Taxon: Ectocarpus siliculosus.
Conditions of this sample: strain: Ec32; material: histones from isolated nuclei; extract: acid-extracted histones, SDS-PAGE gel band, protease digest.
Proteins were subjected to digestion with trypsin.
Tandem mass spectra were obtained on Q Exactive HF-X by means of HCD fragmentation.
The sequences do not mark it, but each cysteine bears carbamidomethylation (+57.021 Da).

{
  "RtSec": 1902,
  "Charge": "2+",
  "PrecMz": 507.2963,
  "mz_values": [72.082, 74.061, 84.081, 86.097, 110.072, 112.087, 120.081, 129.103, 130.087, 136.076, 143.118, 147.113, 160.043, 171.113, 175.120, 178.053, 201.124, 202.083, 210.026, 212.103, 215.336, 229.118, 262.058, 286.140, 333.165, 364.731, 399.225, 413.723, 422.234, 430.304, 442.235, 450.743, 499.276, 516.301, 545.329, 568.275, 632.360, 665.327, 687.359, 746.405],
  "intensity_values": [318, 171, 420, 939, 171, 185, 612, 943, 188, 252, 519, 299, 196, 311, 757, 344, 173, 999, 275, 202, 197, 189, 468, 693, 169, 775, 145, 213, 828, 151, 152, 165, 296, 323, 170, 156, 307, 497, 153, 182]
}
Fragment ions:
immonium V	72.08
immonium L/I	86.10
immonium R-NH3	112.09
a2	143.12
b2	171.11
y1	175.12
b3	286.14
y7++	364.73
b4	399.23
y5-NH3	499.28
y5	516.30
Assignment: GIDLVAGGRR
How sure: 99%
PTMs: none
Taxon: Ectocarpus siliculosus
Measured neutral mass: 1012.578 Da